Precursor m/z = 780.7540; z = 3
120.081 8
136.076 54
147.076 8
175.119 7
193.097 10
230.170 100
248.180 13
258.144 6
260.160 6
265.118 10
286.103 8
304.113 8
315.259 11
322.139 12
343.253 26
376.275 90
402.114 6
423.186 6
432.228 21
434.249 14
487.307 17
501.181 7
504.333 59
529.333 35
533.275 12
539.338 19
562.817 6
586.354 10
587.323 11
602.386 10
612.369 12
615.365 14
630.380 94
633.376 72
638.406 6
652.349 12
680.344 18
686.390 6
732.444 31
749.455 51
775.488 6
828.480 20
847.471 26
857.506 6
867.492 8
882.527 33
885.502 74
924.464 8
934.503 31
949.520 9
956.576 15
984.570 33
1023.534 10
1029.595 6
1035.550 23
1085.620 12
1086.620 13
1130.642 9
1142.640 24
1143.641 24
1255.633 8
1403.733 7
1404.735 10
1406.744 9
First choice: [TMT6plex]-LWTPTGVTGYTSDVEQK[TMT6plex] (99%)
Mods: a TMT 6/10/11-plex tag on the N-terminus and a TMT 6/10/11-plex tag on K17
Chemical formula: C100[13C]8H168N22[15N]2O33
Monoisotopic mass: 2339.2415 Da
Intensity explained: 74%
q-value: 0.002
Measured neutral mass: 2339.240 Da
Order taken from the database: P4-T5
Annotation:
whole tag	230.170
b3+	630.380
y1+	376.275
b6+	885.502
y3+	633.376
y2+	504.333
imm(Y)	136.076
b2+	529.333
b7+	984.570
y4+	732.444
y6+	934.503
y5+	847.471
b1+	343.253
b9+ isotope	1143.641
b9+	1142.640
y7+	1035.550
b5+	828.480
y2-NH3+	487.307
a7+	956.576
y3-H2O+	615.365
b8+ isotope	1086.620
b3-H2O+	612.369
b8+	1085.620
internal-TGY	322.139
a1+	315.259
internal-YT	265.118
a3+	602.386
b11+	1406.744
internal-TSD	304.113
b6-H2O+	867.492
y9+	1255.633
internal-TSD-H2O	286.103
a6+	857.506
internal-TGV	258.144
internal-TGYT	423.186
Probably mixed in: [TMT6plex]-SDTFPFVYK[TMT6plex] [z=2] - b2+ 432.228, b3+ 533.275, y2+ 539.338, y3+ 638.406, b4+ 680.344, y5+ 882.527, b6+ 924.464, b7+ 1023.534, y6+ 1029.595, y7+ 1130.642

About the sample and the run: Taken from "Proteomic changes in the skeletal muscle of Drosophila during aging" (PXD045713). organism=Drosophila melanogaster. The sample: run type: fraction series; strain: w1118; material: thorax (skeletal muscle), male; mixed conditions: age 1 week and 8 weeks; fraction: 3. The proteins were cleaved with trypsin. These are HCD spectra acquired on Orbitrap Fusion.